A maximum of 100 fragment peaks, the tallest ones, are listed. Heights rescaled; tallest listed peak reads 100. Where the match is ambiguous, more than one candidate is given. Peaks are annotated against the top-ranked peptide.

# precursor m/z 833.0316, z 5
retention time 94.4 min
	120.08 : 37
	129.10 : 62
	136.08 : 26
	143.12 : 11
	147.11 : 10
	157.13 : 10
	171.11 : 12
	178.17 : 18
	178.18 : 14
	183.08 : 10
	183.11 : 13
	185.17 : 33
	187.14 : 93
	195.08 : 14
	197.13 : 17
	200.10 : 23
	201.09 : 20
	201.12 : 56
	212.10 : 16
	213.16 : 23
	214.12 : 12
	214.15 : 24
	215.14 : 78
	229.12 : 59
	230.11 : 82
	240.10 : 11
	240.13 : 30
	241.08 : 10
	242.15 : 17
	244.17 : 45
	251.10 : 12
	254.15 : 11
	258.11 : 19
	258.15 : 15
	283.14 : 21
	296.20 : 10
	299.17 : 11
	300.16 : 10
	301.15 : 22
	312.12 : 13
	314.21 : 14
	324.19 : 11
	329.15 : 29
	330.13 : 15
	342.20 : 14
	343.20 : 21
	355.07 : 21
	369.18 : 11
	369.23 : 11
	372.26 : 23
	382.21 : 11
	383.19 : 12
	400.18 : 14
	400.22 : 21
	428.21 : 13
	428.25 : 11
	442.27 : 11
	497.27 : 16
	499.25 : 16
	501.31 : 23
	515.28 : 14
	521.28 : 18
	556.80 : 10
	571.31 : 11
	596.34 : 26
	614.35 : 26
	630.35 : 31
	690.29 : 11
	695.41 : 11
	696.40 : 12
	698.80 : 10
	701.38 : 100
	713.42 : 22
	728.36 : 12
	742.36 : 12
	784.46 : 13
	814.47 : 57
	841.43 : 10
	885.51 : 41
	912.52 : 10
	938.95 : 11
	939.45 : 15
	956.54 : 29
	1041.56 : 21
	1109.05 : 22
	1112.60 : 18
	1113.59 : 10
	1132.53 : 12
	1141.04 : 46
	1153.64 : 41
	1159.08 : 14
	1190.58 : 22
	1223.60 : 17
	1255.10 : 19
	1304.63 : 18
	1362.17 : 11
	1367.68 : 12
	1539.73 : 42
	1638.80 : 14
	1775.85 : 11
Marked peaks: 129.10 y1-H2O | 143.12 internal VA-CO | 147.11 y1 | 171.11 internal VA | 183.08 internal EA-H2O | 183.11 internal VT-H2O | 185.17 internal LV-CO | 187.14 a2 | 197.13 b2-H2O | 200.10 internal AQ | 201.09 internal EA | 201.12 internal VT | 212.10 internal TQ-H2O | 213.16 internal LV | 214.12 internal VN | 215.14 b2 | 229.12 internal VE | 230.11 internal TQ | 240.10 internal QE-H2O | 240.13 internal EK-H2O | 242.15 y4-H2O++ | 244.17 y2 | 258.11 internal QE | 258.15 internal EK | 283.14 internal VNS-H2O | 296.20 b3-H2O | 299.17 internal VAQ | 300.16 internal EAV | 301.15 internal VNS | 312.12 internal AEE-H2O | 314.21 b3 | 324.19 internal IVE-H2O | 329.15 internal AQE | 330.13 internal AEE | 342.20 internal IVE | 343.20 internal TQI | 372.26 y3 | 400.18 internal AQEA | 400.22 internal VNSV | 428.21 internal VAQE | 428.25 b4 | 442.27 internal VTQI | 497.27 b5-H2O | 501.31 y4 | 515.28 b5 | 571.31 y11++ | 596.34 b6-H2O | 614.35 b6 | 630.35 y5 | 695.41 b7-H2O | 696.40 b7-NH3 | 701.38 y6 | 713.42 b7 | 784.46 b8 | 814.47 y7 | 885.51 y8 | 912.52 b9 | 938.95 y18++ | 939.45 y18++ iso1 | 956.54 y9 | 1041.56 b10 | 1109.05 y22-CH4SO++ | 1112.60 b11 | 1132.53 y22-NH3++ | 1141.04 y22++ | 1190.58 y23++ | 1255.10 y24++ | 1304.63 y25++ | 1367.68 y13 | 1539.73 y15 | 1638.80 y16 | 1775.85 y17
Plausible peptides:
1. TLVNSVVAQEAVTQIVEVGTM(ox)VTHVGDEN(-nh3)GQAAIAEEKPK (prob. 60%)
2. TLVNSVVAQEAVTQIVEVGTM(ox)VTHVGDENGQ(-nh3)AAIAEEKPK (prob. 15%)

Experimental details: Digest: trypsin. Peptides were fragmented with HCD and the spectra were recorded on Orbitrap Fusion Lumos.